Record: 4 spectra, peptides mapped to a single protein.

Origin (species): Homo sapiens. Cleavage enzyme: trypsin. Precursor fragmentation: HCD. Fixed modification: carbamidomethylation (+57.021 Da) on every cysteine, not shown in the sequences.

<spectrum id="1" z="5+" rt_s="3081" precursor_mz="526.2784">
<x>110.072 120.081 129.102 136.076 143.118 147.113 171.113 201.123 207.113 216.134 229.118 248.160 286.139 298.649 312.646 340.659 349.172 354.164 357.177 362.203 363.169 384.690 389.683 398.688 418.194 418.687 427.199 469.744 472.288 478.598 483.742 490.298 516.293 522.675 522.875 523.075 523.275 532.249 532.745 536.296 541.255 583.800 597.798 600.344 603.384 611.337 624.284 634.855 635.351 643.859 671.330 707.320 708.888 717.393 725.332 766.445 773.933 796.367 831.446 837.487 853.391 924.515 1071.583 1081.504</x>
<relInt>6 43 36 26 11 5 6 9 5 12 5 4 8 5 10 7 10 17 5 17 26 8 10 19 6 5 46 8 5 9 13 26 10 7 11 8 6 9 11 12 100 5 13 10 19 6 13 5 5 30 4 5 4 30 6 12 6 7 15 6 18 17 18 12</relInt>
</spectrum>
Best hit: HRESNTAGIDIFSKFSAYIKNTK
P(correct): 99%
Peak labels: 541.26 b10²⁺; 427.20 b8²⁺; 120.08 Imm-F; 129.10 y1-H2O; 717.39 y12²⁺; 643.86 y11²⁺; 136.08 Imm-Y; 363.17 b6²⁺; 490.30 y4; 603.38 y5; 398.69 b7²⁺; 853.39 b8; 1071.58 y9; 354.16 b6-H2O²⁺; 924.52 y8; 362.20 y3; 831.45 y14²⁺; 624.28 b5; 597.80 b11²⁺; 483.74 b9²⁺; 536.30 y9²⁺; 766.45 y6; 1081.50 b10; 216.13 int SK; 522.88 precursor-NH3⁵⁺; 532.75 b10-NH3²⁺; 143.12 int GI-CO; 600.34 y10²⁺; 516.29 y13³⁺; 312.65 b5²⁺; 389.68 b7-H2O²⁺; 201.12 int ID-CO; 478.60 y12³⁺; 532.25 b10-H2O²⁺; 523.08 precursor-NH3⁵⁺ isotope; 286.14 int GID; 522.68 precursor-H2O⁵⁺; 796.37 b7; 837.49 y7; 725.33 b6; 418.19 b8-H2O²⁺; 523.28 precursor-NH3⁵⁺ 2nd isotope; 611.34 y16³⁺; 773.93 y13²⁺; 171.11 int GI; 110.07 Imm-H; 472.29 y4-H2O; 418.69 b8-NH3²⁺; 147.11 y1; 229.12 int ID; 635.35 y11-NH3²⁺; 357.18 int AGID; 634.86 y11-H2O²⁺; 707.32 b6-H2O; 248.16 y2; 671.33 b12²⁺

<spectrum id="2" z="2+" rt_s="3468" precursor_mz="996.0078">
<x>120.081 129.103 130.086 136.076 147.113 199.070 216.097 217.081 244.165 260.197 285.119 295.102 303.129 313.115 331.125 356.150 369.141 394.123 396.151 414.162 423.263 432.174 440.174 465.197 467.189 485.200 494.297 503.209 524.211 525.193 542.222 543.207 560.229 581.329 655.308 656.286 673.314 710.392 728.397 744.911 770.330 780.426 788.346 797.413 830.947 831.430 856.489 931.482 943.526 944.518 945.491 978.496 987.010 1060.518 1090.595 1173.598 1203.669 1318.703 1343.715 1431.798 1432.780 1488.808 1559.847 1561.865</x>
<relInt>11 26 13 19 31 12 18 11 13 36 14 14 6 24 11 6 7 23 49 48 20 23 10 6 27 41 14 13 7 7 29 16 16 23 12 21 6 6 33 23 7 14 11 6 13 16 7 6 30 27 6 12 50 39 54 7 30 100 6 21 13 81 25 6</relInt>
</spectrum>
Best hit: ESNTAGIDIFSKFSAYIK
P(correct): 99%
Peak labels: 1318.70 y11; 1488.81 y13; 1090.60 y9; 987.01 precursor-H2O²⁺; 414.16 b4-H2O; 485.20 b5-H2O; 260.20 y2; 728.40 y6; 147.11 y1; 943.53 y8; 1203.67 y10; 542.22 b6-H2O; 129.10 y1-H2O; 1559.85 y14; 313.12 b3-H2O; 744.91 y13²⁺; 581.33 y5; 432.17 b4; 1431.80 y12; 656.29 b7-NH3; 423.26 y3; 136.08 Imm-Y; 216.10 int NT; 560.23 b6; 543.21 b6-NH3; 494.30 y4; 780.43 y14²⁺; 130.09 y1-NH3; 830.95 y15²⁺; 503.21 b5; 655.31 b7-H2O; 199.07 b2-H2O; 120.08 Imm-F; 788.35 b8; 331.13 b3; 217.08 b2; 856.49 y7; 770.33 b8-H2O; 673.31 b7; 710.39 y6-H2O; 303.13 a3; 931.48 y17²⁺

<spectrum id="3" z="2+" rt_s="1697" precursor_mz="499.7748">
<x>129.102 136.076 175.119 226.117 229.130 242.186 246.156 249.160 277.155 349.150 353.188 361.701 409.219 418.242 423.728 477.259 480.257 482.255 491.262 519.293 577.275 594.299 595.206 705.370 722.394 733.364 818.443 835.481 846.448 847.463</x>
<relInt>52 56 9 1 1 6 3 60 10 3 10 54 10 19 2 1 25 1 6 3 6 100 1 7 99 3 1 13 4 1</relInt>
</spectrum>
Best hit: YLKNAYAR
P(correct): 99%
Peak labels: 594.30 y5; 722.39 y6; 249.16 a2; 136.08 Imm-Y; 361.70 y6²⁺; 480.26 y4; 418.24 y7²⁺; 835.48 y7; 353.19 y6-NH3²⁺; 277.16 b2; 409.22 y3; 175.12 y1; 705.37 y6-NH3; 242.19 int LK; 577.28 y5-NH3; 491.26 precursor-NH3²⁺; 519.29 b4; 246.16 y2; 349.15 int NAY; 229.13 y2-NH3

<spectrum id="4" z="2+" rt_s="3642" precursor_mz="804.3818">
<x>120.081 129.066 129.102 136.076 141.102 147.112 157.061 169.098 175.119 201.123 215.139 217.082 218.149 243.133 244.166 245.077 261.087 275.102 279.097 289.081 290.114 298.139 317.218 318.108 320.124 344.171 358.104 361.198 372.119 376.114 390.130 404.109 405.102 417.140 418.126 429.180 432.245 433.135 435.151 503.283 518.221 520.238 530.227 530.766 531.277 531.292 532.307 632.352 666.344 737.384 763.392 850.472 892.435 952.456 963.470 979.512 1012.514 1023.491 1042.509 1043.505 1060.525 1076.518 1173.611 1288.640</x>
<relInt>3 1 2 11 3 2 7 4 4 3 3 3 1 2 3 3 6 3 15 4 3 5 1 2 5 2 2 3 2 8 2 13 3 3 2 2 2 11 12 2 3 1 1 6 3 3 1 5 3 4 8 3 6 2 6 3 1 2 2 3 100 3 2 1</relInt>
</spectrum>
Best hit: [+42.0106]-NYDIPAEMTGLWR
P(correct): 99%
Peak labels: 1060.53 y9; 279.10 int YD; 435.15 b3; 136.08 Imm-Y; 763.39 y6; 157.06 b1; 963.47 y8; 530.77 y9²⁺; 892.44 y7; 632.35 y5; 298.14 int PAE; 320.12 b2; 175.12 y1; 169.10 int PA; 1043.51 y9-NH3; 361.20 y2; 141.10 int PA-CO; 417.14 b3-H2O; 429.18 int PAEM; 418.13 b3-NH3; 1042.51 y9-H2O; 1173.61 y10; 344.17 y2-NH3; 1288.64 y11; 129.07 a1; 530.23 b4-H2O

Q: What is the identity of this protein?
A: Chloride intracellular channel protein 5 (CLIC5, Q9NZA1).

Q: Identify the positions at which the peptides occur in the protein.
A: HRESNTAGIDIFSKFSAYIKNTK (267-289), ESNTAGIDIFSKFSAYIK (269-286), NYDIPAEMTGLWR (363-375), YLKNAYAR (376-383).

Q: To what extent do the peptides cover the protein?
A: 44/410 residues (11%).